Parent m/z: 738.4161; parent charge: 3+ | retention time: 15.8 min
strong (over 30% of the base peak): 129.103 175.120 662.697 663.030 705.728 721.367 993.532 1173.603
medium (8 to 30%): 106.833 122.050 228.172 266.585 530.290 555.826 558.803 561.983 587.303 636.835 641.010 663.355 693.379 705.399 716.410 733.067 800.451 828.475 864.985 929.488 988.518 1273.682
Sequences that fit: {"VKKEETIIVGGAGSQDKINAR": "99%"}
Intensity explained: 56%; Measured neutral mass: 2212.226 Da; Residues whose order the peaks leave open: V1-K2, T6-I7, G13-Q15, D16-A20
Assigned peaks:
m/z 175.120: y1
m/z 228.172: b2
m/z 530.290: y10++
m/z 587.303: y12++
m/z 636.835: y13++
m/z 662.697: y19+++
m/z 663.030: y19+++ M+1
m/z 693.379: y14++
m/z 716.410: y6
m/z 800.451: y16++
m/z 828.475: b7
m/z 929.488: y18++
m/z 988.518: y9
m/z 993.532: y19++
m/z 1173.603: y12

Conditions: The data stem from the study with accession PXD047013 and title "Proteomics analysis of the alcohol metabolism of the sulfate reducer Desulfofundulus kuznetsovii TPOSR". Sample origin: Desulfofundulus sp. TPOSR. Digest: trypsin. The measurements used Orbitrap Exploris 480 as the mass spectrometer and HCD for fragmentation.